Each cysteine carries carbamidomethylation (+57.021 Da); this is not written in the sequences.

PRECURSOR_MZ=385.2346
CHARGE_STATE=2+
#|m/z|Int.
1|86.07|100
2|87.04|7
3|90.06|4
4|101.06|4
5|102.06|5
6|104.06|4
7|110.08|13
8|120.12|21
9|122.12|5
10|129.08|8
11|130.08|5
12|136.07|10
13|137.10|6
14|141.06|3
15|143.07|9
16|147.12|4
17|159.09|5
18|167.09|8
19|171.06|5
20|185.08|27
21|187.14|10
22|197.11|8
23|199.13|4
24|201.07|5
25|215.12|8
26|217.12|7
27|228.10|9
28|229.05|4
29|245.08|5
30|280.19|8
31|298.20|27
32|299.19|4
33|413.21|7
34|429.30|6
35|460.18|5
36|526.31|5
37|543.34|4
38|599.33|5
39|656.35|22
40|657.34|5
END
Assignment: LGGIMLR[Label:13C(6)15N(4)]
Match probability: 0.99
Lower-ranked matches: -
Molecular formula: C27[13C]6H62N6[15N]4O8S
Precursor mass error: -1.2 ppm
Explained intensity: 33%
Backbone bonds with an ion: 6 of 6
Organism: Homo sapiens
Neutral mass: 768.455 Da
Residues the ladder does not order: none
Matched peaks: 104.06 (imm. M), 143.07 (a2), 167.09 (y1-H2O), 171.06 (b2), 185.08 (y1), 228.10 (b3), 280.19 (y2-H2O), 298.20 (y2), 429.30 (y3), 599.33 (y5), 656.35 (y6), 657.34 (y6 isotope)

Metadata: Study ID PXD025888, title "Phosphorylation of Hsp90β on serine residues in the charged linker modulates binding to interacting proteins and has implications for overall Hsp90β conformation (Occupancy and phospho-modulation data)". The origin of the sample is Homo sapiens. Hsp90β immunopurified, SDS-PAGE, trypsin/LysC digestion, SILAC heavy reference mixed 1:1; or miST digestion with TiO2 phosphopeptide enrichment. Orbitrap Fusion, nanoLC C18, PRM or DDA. Spectra from Orbitrap Fusion. Expect fragment mass errors of up to 0.5 m/z.